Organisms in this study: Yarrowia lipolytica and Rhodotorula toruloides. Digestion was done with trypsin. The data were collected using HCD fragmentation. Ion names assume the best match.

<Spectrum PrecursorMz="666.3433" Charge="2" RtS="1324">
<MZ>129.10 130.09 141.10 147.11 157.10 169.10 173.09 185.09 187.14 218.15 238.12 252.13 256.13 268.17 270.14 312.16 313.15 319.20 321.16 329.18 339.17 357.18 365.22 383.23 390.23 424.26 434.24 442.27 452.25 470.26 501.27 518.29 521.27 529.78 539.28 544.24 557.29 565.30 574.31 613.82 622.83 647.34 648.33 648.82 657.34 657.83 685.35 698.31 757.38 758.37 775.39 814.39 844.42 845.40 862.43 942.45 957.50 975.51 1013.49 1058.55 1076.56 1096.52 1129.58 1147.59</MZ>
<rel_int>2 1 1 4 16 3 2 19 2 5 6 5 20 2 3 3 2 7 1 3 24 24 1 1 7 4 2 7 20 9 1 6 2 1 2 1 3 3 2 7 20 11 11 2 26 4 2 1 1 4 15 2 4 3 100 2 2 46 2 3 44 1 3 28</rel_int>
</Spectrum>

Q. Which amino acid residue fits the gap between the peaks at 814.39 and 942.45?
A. Subtraction gives 128.06, which matches the residue mass of glutamine (Q) (128.06).

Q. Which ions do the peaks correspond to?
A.
ion	m/z
y1	147.11
y2	218.15
y3	319.20
y4	390.23
y5	518.29
y6	647.34
y7	775.39
y8	862.43
y9	975.51
y10	1076.56
y11	1147.59
y11++	574.31
y12++	622.83
b2	185.09
b3	256.13
b4	357.18
b5	470.26
b6	557.29
b7	685.35
b8	814.39
b9	942.45
b10	1013.49
y1-H2O	129.10
y1-NH3	130.09
y5-NH3	501.27
y7-H2O	757.38
y7-NH3	758.37
y8-H2O	844.42
y8-NH3	845.40
y9-H2O	957.50
y10-H2O	1058.55
y10-H2O++	529.78
y11-H2O	1129.58
y11-H2O++	565.30
y12-H2O++	613.82
b3-H2O	238.12
b4-H2O	339.17
b5-H2O	452.25
b6-H2O	539.28
b11-H2O	1096.52
a2	157.10
a4	329.18
a5	442.27
prec-H2O++	657.34
prec-NH3++	657.83
internal PA-CO	141.10
internal PA	169.10
internal AT	173.09
internal PAT-H2O	252.13
internal PAT	270.14
internal PATI	383.23

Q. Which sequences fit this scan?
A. SPATISQEQATAK
Confidence in the match: 99%

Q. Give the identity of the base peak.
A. The annotation at m/z 862.43 is y8, which stands for the last 8 residues (SQEQATAK), charge 1+.

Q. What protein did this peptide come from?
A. Chorismate synthase (FGENESH: predicted gene_5.249, A0A0K3CD71, Rhodotorula toruloides), residues 315 to 327 (shared; other genes: 2).

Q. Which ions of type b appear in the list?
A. b2, b3, b4, b5, b6, b7, b8, b9 and b10.

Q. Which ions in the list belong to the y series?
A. y1, y2, y3, y4, y5, y6, y7, y8, y9, y10, y11 and y12.